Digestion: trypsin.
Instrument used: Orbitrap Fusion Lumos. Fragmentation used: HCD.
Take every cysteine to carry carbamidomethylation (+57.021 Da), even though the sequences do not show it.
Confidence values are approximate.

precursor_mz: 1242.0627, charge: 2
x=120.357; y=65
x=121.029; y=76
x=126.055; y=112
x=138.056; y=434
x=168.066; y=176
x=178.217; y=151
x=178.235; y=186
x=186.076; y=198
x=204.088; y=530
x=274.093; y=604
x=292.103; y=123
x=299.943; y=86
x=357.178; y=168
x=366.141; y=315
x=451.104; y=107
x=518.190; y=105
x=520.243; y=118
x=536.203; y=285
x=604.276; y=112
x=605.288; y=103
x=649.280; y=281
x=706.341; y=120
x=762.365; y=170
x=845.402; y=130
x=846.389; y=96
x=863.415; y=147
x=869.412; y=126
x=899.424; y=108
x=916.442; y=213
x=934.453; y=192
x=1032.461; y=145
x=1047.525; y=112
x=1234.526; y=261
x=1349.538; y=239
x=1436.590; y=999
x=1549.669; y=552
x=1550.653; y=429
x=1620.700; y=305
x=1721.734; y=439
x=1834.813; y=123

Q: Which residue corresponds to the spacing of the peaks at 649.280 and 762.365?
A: The match is leucine or isoleucine (L/I): gap 113.085, residue mass 113.084.

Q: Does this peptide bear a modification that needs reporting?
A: No, none.

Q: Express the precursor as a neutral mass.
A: 2482.111 Da; that is (m/z − 1.00728) times 2.

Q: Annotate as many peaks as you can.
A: internal NEL at 357.178 | b4-H2O at 518.190 | internal YNEL at 520.243 | b4 at 536.203 | y5 at 605.288 | b5 at 649.280 | y6 at 706.341 | b6 at 762.365 | b7-H2O at 845.402 | b7-NH3 at 846.389 | b7 at 863.415 | y7 at 869.412 | b8-H2O at 916.442 | b8 at 934.453 | y8 at 1032.461 | b9 at 1047.525 | y10 at 1234.526 | y11 at 1349.538 | y12 at 1436.590 | y13 at 1549.669 | y14 at 1620.700 | y15 at 1721.734 | y16 at 1834.813

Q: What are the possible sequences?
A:
1. EYNELLTAISDSDYYTDDVTR, probability 0.99

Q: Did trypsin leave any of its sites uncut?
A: There are none.

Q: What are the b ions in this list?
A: b4, b5, b6, b7, b8 and b9.